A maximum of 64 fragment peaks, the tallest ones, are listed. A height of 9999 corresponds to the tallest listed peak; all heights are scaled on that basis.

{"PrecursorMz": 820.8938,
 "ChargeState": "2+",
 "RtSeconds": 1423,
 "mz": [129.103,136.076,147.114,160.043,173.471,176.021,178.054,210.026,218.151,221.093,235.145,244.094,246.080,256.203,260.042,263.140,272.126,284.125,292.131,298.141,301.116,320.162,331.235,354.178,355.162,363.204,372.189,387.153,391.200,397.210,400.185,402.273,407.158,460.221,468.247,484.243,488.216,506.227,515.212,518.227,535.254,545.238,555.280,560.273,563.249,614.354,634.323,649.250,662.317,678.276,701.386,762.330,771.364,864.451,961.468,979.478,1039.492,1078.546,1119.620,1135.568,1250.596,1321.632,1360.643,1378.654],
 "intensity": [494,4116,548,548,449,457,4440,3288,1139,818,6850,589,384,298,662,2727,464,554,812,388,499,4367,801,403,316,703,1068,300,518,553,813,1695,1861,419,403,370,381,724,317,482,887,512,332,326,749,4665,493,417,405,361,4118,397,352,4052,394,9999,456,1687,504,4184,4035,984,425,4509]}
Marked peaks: 979.478 is y9 | 235.145 is a2 | 614.354 is y6 | 1378.654 is y14 | 320.162 is b3 | 1135.568 is y11 | 701.386 is y7 | 136.076 is imm(Y) | 864.451 is y8 | 1250.596 is y12 | 263.140 is b2 | 407.158 is internal-YGAD | 402.273 is y4 | 1078.546 is y10 | 218.151 is y2 | 1321.632 is y13 | 535.254 is a6 | 221.093 is internal-YG | 292.131 is internal-YGA | 331.235 is y3 | 563.249 is b6 | 506.227 is b5 | 363.204 is a4 | 244.094 is internal-GAD | 284.125 is internal-PDA | 397.210 is internal-PDAL | 147.114 is y1 | 391.200 is b4 | 545.238 is b6-H2O | 301.116 is internal-GADG | 129.103 is y1-H2O | 634.323 is a7 | 272.126 is internal-DGV | 1360.643 is y14-H2O | 662.317 is b7 | 468.247 is internal-PDALA | 961.468 is y9-H2O | 488.216 is b5-H2O | 771.364 is y15++ | 387.153 is internal-DGVD
Suggested sequence: VYGADGVDYSPDALAK
Confidence: 99%
Mods: none | Elemental formula: C73H109N17O26 | Theoretical neutral mass: 1639.7730 Da | Error: +0.0 ppm | Explained intensity: 81% | Cleavages seen: 14 of 15 | From protein: Formate--tetrahydrofolate ligase (ftsH, Q1PUK7) | Residues: 484-499 | Species: Kuenenia stuttgartiensis | Neutral mass: 1639.773 Da

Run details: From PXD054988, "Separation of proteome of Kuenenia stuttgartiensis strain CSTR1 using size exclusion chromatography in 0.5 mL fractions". The sample under study is from Candidatus Kuenenia stuttgartensis. Cell extract of the anammox bacterium Kuenenia stuttgartiensis strain CSTR1 was separated by size exclusion chromatography into 0.5 mL fractions. Each fraction and the crude extract were analysed by shotgun proteomics to map protein elution profiles. Digested with trypsin. Fragmentation by HCD; spectra measured on Orbitrap Fusion.